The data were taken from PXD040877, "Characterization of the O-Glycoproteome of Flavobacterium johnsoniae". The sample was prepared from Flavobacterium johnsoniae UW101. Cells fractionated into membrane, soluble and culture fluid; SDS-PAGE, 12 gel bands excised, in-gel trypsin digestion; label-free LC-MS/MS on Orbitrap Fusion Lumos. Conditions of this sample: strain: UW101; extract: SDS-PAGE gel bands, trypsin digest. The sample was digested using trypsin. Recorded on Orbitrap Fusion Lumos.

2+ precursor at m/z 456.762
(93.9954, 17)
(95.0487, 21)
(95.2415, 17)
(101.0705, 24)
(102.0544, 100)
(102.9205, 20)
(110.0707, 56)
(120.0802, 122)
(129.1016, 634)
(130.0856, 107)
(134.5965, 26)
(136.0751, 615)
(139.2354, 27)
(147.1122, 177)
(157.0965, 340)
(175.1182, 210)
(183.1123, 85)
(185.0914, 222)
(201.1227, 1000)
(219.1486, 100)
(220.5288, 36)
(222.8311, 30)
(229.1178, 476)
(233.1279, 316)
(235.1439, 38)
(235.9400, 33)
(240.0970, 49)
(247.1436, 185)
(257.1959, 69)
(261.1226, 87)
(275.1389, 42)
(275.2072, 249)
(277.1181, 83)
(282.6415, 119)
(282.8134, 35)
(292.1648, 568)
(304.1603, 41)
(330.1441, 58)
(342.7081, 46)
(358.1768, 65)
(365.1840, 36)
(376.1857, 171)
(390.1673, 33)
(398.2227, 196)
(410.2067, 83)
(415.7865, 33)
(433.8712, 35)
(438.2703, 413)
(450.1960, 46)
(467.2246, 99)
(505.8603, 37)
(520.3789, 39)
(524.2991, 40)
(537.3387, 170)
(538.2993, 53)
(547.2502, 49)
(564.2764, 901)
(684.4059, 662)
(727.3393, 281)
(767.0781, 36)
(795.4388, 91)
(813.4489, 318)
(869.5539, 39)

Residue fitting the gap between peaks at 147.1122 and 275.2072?
Measured gap 128.0950 versus residue mass 128.0950: a match to lysine (K).

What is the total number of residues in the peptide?
The peptide is 7 residues long.

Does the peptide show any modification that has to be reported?
The answer is no.

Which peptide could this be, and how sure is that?
VEFVYKK
Certainty: firm

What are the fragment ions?
147.1122 y1, 275.2072 y2, 438.2703 y3, 537.3387 y4, 684.4059 y5, 342.7081 y5(2+), 813.4489 y6, 229.1178 b2, 376.1857 b3, 129.1016 y1-H2O, 130.0856 y1-NH3, 257.1959 y2-H2O, 795.4388 y6-H2O, 398.2227 y6-H2O(2+), 358.1768 b3-H2O, 201.1227 a2, 219.1486 FV-CO internal, 247.1436 FV internal, 277.1181 EF internal, 292.1648 YK internal, 410.2067 FVY internal, 538.2993 FVYK internal, 102.0544 imm E, 120.0802 imm F, 136.0751 imm Y